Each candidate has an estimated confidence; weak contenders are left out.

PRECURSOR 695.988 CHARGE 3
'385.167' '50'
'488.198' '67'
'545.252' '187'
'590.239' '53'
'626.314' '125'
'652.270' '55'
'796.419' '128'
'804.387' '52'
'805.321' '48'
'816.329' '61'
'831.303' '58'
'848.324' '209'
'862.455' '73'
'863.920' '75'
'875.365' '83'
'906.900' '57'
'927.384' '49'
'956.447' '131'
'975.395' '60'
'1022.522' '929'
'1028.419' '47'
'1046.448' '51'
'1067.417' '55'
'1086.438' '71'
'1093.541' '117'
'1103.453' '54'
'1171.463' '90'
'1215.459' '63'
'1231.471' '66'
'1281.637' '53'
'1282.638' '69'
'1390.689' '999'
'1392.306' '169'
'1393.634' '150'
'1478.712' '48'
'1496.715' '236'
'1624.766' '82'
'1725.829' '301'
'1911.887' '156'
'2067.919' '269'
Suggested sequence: SSGETQSQSTAPEGLDVHQK, probability 0.90
Elemental formula: C84H136N26O36
Theoretical neutral mass: 2084.9611 Da
Share of listed intensity explained: 46%
Bond coverage: 9 of 19
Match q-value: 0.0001
Source protein: ABC1 atypical kinase-like domain-containing protein (PDIGIT_LOCUS6822, A0A9W4UCE4)
Position in protein: 114-133
Order not shown by the fragments: G3-E4, S7-Q8, S9-T10, P12-E13, G14-L15, D16-K20
Peak annotations: {"b6": 590.239, "y5": 626.314, "y7": 796.419, "y15-NH3²⁺": 804.387, "b8": 805.321, "y18²⁺": 956.447, "b10-H2O": 975.395, "y9": 1022.522, "b11-H2O": 1046.448, "y10": 1093.541, "y12": 1281.637, "y12 13C": 1282.638, "y14-H2O": 1478.712, "y14": 1496.715, "y15": 1624.766, "y16": 1725.829, "y18": 1911.887}

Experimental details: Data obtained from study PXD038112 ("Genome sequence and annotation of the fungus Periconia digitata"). The sample was sourced from Periconia digitata. Experimental condition: strain: Y3 (CNCM I-4278); material: mycelium. Digestion was done with trypsin. Data acquired on timsTOF Pro.